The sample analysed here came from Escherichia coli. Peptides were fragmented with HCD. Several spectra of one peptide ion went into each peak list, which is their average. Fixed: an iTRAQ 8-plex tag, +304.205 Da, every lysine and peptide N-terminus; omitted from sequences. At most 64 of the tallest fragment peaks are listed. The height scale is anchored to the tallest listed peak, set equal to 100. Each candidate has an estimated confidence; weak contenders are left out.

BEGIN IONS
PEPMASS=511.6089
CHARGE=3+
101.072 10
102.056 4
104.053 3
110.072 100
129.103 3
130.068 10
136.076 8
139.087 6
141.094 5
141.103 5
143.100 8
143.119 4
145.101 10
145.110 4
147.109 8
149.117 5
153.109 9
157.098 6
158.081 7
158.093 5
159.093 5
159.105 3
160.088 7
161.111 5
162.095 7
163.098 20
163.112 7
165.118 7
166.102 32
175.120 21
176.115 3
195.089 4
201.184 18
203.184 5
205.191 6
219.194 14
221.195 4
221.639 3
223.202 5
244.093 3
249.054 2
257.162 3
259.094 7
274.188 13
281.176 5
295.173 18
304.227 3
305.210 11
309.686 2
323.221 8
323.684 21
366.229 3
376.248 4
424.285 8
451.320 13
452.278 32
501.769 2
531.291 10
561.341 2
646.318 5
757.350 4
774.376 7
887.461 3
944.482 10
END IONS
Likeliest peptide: FHGLQDQEVR
ID confidence: almost certain
Formula: C60[13C]7H105N20[15N]O20; Share of listed intensity explained: 50%; Protein: Lysine--tRNA ligase, heat inducible (lysU, P0A8N5); Organism: Escherichia coli; Order not fixed by the main ion series: Q7-E8
What each peak is:
- 101.072: imm. Q
- 102.056: imm. E
- 110.072: imm. H
- 158.093: y1-NH3
- 175.120: y1
- 195.089: internal HG
- 244.093: internal QD
- 257.162: y2-NH3
- 274.188: y2
- 295.173: b2^2
- 305.210: cleaved tag
- 323.684: b3^2
- 424.285: a1
- 452.278: b1
- 501.769: b6^2
- 531.291: y4
- 561.341: a2
- 646.318: y5
- 757.350: y6-NH3
- 774.376: y6
- 887.461: y7
- 944.482: y8